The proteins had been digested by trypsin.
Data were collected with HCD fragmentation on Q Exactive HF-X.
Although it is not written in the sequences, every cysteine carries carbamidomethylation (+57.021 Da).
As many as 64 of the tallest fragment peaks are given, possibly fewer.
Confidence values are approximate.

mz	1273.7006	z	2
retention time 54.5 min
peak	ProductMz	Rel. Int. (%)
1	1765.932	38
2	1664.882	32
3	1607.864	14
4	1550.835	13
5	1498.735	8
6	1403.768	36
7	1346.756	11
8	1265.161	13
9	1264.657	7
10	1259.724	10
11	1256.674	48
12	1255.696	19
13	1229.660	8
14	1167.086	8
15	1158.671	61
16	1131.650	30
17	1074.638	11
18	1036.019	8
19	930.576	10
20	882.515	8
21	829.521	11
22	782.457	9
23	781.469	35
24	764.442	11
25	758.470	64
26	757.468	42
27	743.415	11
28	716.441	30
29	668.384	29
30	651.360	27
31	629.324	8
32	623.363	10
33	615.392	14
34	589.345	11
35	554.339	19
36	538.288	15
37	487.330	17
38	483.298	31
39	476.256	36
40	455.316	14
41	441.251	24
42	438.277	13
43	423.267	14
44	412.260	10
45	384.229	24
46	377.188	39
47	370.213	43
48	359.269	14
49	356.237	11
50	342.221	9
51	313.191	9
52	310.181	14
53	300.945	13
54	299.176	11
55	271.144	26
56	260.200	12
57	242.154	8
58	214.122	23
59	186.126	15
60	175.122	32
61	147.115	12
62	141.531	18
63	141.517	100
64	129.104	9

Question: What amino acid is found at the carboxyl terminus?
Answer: It is lysine (K).

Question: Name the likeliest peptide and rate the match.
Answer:
* IAGAAVANITGGFGSQGGSTLTQQVIK, high

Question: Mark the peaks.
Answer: 147.115 [y1]; 260.200 [y2]; 359.269 [y3]; 487.330 [y4]; 615.392 [y5]; 716.441 [y6]; 829.521 [y7]; 930.576 [y8]; 1074.638 [y10]; 1131.650 [y11]; 1259.724 [y12]; 1346.756 [y13]; 1403.768 [y14]; 1550.835 [y15]; 1607.864 [y16]; 1664.882 [y17]; 1765.932 [y18]; 242.154 [b3]; 313.191 [b4]; 384.229 [b5]; 483.298 [b6]; 554.339 [b7]; 668.384 [b8]; 781.469 [b9]; 882.515 [b10]; 129.104 [y1-H2O]; 651.360 [b8-NH3]; 764.442 [b9-NH3]; 271.144 [internal AGAA]; 299.176 [internal ANI]

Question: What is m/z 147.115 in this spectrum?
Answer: m/z 147.115 is labelled y1, which refers to the last residue (K), charge 1+.

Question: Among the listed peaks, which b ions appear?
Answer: b3, b4, b5, b6, b7, b8, b9 and b10.

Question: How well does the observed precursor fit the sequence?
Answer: +14.4 ppm, based on a calculated m/z of 1273.6823.